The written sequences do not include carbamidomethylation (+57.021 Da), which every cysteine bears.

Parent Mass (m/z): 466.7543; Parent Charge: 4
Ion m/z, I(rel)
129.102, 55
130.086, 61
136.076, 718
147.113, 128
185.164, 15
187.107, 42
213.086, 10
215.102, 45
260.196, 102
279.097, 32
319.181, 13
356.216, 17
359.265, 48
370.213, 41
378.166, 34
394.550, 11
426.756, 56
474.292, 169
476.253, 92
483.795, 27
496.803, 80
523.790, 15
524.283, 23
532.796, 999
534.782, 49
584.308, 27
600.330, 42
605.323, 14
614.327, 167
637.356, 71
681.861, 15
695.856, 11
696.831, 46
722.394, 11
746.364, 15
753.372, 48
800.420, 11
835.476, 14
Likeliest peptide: LPSRRELPDYYDVIK [99%]
Molecular formula: C85H134N22O25 | Calculated mass: 1862.9890 Da | Mass error: -0.5 ppm | Matched intensity: 88% | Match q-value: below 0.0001 | Species: Trichoplusia ni | Observed mass: 1862.988 Da | Order not fixed by the main ion series: P2-E6, P8-D9
Matched peaks: 532.796 b9++, 136.076 immonium Y, 474.292 y4+, 614.327 b10++, 147.113 y1+, 260.196 y2+, 637.356 y5+, 130.086 y1-NH3+, 426.756 b7++, 129.102 y1-H2O+, 359.265 y3+, 753.372 b12++, 215.102 internal DV, 187.107 internal DV-CO, 370.213 b6++, 378.166 internal YDV, 279.097 internal DY, 584.308 y14+++, 524.283 b9-NH3++, 523.790 b9-H2O++, 605.323 b10-H2O++, 835.476 b7-NH3+, 319.181 y5++, 722.394 b6-NH3+, 800.420 y6+, 695.856 b11++, 213.086 internal PD

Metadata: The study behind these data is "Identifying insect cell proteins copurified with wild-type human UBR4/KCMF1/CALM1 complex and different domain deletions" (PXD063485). The biological material was derived from Trichoplusia ni. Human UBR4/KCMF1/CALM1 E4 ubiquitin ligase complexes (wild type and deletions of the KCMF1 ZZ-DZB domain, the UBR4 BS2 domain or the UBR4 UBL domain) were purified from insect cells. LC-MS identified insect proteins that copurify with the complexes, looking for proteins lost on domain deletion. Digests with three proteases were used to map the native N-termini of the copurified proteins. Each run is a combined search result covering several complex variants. Sample conditions: strain: High Five cells; material: purified recombinant human UBR4/KCMF1/CALM1 complex with copurified insect proteins; extract: HisTrap affinity and size-exclusion purification. The proteins had been digested by trypsin. Acquired on Orbitrap Exploris 480 with HCD.